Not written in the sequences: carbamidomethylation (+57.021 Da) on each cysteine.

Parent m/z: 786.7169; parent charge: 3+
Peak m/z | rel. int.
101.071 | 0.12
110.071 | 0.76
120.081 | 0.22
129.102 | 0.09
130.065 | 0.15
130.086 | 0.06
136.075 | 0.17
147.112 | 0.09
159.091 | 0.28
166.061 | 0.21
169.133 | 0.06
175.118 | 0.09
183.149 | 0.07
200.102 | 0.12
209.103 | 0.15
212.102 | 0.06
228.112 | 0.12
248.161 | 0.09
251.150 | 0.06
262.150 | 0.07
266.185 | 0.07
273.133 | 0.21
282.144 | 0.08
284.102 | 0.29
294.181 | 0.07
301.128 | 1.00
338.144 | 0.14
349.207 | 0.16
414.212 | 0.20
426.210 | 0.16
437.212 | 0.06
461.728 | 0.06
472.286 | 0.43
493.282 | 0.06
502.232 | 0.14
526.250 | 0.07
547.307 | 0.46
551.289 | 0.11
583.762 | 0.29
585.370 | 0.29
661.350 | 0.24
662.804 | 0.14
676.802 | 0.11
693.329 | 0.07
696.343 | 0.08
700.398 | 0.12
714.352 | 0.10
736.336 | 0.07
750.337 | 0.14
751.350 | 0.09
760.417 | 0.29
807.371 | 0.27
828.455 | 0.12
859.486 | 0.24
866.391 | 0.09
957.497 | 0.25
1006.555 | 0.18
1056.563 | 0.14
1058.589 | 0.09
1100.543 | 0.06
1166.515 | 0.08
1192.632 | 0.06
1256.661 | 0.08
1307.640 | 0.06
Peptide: YHINSVHAEDWFVVNPTTTK
Reliability: 90%
Other contenders: none in contention
PTMs: none
Formula: C108H156N28O32
Monoisotopic mass: 2357.1440 Da
Source protein: Zinc finger protein 512 (ZNF512, Q96ME7)
Residues: 457-476
Neutral mass: 2357.129 Da
Marked peaks:
y1 +K: 147.112
y2 +T: 248.161
y3 +T: 349.207
y5 +PT: 547.307
y6 +N: 661.350
y7 +V: 760.417
y8 +V: 859.486
y9 +F: 1006.555
y10 +W: 1192.632
b2 +YH: 301.128
b3 +I: 414.212
b6 +NSV: 714.352
b7²⁺ +H: 426.210
b8²⁺ +A: 461.728
b9²⁺ +E: 526.250
b10 +D: 1166.515
b10²⁺: 583.762
b11²⁺ +W: 676.802
b12²⁺ +F: 750.337
y1-H2O: 129.102
y1-NH3: 130.086
b6-H2O: 696.343
a2: 273.133
internal HA: 209.103
internal NP: 212.102
internal HI: 251.150
internal HAE: 338.144
internal VHAE: 437.212
Imm-H: 110.071
Imm-F: 120.081
Imm-Y: 136.075
Imm-W: 159.091

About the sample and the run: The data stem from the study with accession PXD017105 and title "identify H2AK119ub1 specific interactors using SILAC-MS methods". The sample was obtained from Homo sapiens. Experimental condition: strain: HEK293T; material: nuclear extract pull-down; extract: mononucleosome pull-down, in-gel digest; bait: H2AK119ub1 mononucleosome and unmodified H2A mononucleosome mixed. Enzymatic digestion was performed using trypsin. Fragmentation was carried out by HCD, with Q Exactive as the instrument.